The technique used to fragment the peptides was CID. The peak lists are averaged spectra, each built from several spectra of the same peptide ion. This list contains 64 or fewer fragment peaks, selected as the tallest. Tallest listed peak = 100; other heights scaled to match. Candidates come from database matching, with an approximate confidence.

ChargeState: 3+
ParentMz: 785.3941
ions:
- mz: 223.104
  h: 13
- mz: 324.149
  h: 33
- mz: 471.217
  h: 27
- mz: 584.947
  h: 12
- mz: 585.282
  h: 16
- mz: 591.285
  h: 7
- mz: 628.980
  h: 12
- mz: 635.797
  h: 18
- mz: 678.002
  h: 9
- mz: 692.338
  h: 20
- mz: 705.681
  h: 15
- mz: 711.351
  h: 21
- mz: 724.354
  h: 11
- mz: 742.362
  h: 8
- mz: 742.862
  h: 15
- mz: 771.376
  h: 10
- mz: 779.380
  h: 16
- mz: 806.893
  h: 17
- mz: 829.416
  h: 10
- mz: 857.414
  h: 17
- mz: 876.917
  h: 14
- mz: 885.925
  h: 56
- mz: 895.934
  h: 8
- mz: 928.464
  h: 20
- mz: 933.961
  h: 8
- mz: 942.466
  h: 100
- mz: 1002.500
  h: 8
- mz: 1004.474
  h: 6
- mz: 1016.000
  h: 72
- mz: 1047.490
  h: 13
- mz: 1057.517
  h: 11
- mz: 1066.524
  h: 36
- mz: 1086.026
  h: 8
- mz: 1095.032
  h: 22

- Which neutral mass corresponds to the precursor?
  Neutral mass = 3 × (m/z − 1.00728) = 2353.160 Da.

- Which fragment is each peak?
  223.104 = y2+ +GF | 324.149 = y3+ +T | 471.217 = y4+ +F | 742.362 = y7+ +TGI | 635.797 = b11++ | 692.338 = b12++ +L | 742.862 = b13++ +T | 771.376 = b14++ +G | 806.893 = b15++ +A | 857.414 = b16++ +T | 885.925 = b17++ +G | 942.466 = b18++ +I | 1016.000 = b19++ +F | 1066.524 = b20++ +T | 1095.032 = b21++ +G | 724.354 = y7-H2O+ | 876.917 = b17-H2O++ | 933.961 = b18-NH3++ | 1057.517 = b20-H2O++ | 1086.026 = b21-H2O++ | 779.380 = prec-H2O+++

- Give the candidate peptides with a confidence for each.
  GHRPGQFTNFQLTGATGIFTGF, probability 99%

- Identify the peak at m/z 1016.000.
  The peak at m/z 1016.000 comes from b19++, that is, the first 19 residues (GHRPGQFTNFQLTGATGIF), charge 2+.

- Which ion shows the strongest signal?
  m/z: 942.466 | Ion: b18++ | Description: the first 18 residues (GHRPGQFTNFQLTGATGI), charge 2+

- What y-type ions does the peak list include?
  y2, y3, y4 and y7.